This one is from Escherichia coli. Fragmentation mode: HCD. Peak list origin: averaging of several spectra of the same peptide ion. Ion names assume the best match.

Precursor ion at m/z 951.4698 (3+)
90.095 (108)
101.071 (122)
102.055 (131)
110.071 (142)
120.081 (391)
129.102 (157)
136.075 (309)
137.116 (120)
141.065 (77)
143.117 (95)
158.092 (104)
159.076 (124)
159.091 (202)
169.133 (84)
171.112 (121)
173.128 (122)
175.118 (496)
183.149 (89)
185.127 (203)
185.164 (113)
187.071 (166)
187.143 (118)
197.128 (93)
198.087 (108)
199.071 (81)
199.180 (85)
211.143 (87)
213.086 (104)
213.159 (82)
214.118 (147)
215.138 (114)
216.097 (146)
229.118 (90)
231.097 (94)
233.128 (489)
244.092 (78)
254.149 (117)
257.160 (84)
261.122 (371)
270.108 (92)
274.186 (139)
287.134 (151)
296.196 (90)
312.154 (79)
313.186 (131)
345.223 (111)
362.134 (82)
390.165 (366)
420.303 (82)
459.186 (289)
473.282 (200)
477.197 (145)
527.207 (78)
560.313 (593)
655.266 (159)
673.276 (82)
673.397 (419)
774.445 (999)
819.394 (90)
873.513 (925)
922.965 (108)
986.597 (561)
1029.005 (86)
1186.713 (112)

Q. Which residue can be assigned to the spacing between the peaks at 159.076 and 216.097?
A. The peaks are 57.021 apart, matching glycine (G) with residue mass 57.021.

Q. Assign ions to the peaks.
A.
imm. Q 101.071
imm. E 102.055
imm. Y 136.075
b2-H2O 141.065
internal AV-CO 143.117
y1-NH3 158.092
b2 159.076
imm. W 159.091
internal AV 171.112
y1 175.118
internal LV-CO 185.164
internal GE 187.071
internal TI-CO 187.143
internal TI-H2O 197.128
b3-H2O 198.087
internal ET-H2O 213.086
internal LV 213.159
internal TI 215.138
b3 216.097
internal ET 231.097
internal PY-CO 233.128
y2-NH3 257.160
internal PY 261.122
y2 274.186
internal SQA 287.134
y3 345.223
internal PYE 390.165
y4 473.282
internal PYES 477.197
b6-H2O 527.207
y5 560.313
b8-H2O 655.266
b8 673.276
y6 673.397
y7 774.445
y8 873.513
y9 986.597
y11 1186.713

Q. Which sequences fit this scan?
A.
1. GTGEEAGAWETSTPYESLLVTISQAVR (99%)

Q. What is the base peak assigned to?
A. The ion y7 accounts for m/z 774.445: the last 7 residues (TISQAVR), charge 1+.

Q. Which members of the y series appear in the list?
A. y1, y2, y3, y4, y5, y6, y7, y8, y9 and y11.

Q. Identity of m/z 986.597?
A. The peak at m/z 986.597 is y9: the last 9 residues (LVTISQAVR), charge 1+.